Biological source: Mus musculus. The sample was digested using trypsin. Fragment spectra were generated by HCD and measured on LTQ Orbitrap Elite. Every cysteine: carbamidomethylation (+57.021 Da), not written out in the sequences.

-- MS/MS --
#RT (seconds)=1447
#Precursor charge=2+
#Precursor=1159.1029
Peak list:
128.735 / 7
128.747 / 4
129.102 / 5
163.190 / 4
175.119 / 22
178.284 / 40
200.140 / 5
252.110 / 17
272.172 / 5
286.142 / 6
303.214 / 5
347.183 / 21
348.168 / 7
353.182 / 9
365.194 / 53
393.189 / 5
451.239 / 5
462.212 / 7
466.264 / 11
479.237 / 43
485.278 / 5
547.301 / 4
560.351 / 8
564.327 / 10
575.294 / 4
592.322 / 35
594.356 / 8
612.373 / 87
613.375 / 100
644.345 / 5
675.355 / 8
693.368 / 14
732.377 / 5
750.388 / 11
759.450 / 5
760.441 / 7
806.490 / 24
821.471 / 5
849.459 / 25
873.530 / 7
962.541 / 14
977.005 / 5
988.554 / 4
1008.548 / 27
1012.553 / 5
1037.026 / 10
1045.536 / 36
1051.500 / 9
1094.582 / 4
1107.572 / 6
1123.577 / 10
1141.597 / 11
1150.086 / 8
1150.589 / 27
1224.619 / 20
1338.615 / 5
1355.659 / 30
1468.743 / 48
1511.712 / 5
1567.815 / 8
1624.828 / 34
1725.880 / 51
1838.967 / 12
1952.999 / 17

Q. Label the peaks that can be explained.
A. y1 +R 175.119, y2 +K 303.214, y5 +SAV 560.351, y7 +FV 806.490, y9 +SD 1008.548, y10 +D 1123.577, y11 +T 1224.619, y12 +M 1355.659, y13 +L 1468.743, y14 +V 1567.815, y15 +G 1624.828, y16 +T 1725.880, y17 +I 1838.967, y18 +N 1952.999, y18 2+ 977.005, y19 2+ +H 1045.536, b3 +NLH 365.194, b4 +N 479.237, b5 +I 592.322, b6 +T 693.368, b7 +G 750.388, b8 +V 849.459, b9 +L 962.541, b10 2+ +M 547.301, b14 1511.712, y19-NH3 2+ 1037.026, b3-H2O 347.183, b3-NH3 348.168, b4-NH3 462.212, b5-NH3 575.294, b6-H2O 675.355, b7-H2O 732.377, a2 200.140, a4 451.239, a5 564.327, parent-H2O 2+ 1150.086, parent-NH3 2+ 1150.589, internal HN 252.110

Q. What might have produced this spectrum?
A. NLHNITGVLMTDSDFVSAVKR
Certainty: firm, 99%